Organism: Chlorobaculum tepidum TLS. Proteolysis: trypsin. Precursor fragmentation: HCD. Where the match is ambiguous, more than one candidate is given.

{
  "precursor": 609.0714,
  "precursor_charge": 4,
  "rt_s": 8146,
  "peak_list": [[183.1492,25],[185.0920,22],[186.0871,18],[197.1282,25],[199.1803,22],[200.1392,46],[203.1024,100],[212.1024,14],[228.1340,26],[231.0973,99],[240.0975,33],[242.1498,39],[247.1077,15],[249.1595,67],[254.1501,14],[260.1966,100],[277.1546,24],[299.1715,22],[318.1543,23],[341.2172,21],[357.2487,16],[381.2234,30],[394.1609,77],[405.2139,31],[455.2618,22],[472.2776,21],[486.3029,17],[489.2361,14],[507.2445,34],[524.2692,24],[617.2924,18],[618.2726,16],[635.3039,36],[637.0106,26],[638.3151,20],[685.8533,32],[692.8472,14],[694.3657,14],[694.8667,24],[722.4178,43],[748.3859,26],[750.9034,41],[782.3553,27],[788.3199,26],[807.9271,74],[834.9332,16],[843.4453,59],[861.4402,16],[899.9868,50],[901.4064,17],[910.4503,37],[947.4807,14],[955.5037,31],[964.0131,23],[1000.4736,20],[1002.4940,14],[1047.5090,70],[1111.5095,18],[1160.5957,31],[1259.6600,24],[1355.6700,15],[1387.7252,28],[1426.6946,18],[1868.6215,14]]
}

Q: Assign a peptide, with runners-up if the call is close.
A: TEYIQLANIQVLHKDEYDLK (prob. 0.99)

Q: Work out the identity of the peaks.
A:
m/z 260.1966: y2 +LK
m/z 782.3553: y6
m/z 910.4503: y7 +K
m/z 1047.5090: y8 +H
m/z 1160.5957: y9 +L
m/z 1259.6600: y10 +V
m/z 1387.7252: y11 +Q
m/z 694.3657: y11++
m/z 750.9034: y12++ +I
m/z 807.9271: y13++ +N
m/z 843.4453: y14++ +A
m/z 899.9868: y15++ +L
m/z 964.0131: y16++ +Q
m/z 231.0973: b2 +TE
m/z 394.1609: b3 +Y
m/z 507.2445: b4 +I
m/z 635.3039: b5 +Q
m/z 748.3859: b6 +L
m/z 685.8533: y11-NH3++
m/z 834.9332: y14-NH3++
m/z 955.5037: y16-NH3++
m/z 489.2361: b4-H2O
m/z 617.2924: b5-H2O
m/z 618.2726: b5-NH3
m/z 203.1024: a2
m/z 186.0871: internal AN
m/z 200.1392: internal NI-CO
m/z 228.1340: internal NI
m/z 242.1498: internal IQ
m/z 249.1595: internal YI-CO
m/z 277.1546: internal YI
m/z 299.1715: internal LAN
m/z 341.2172: internal IQV
m/z 405.2139: internal YIQ
m/z 455.2618: internal NIQV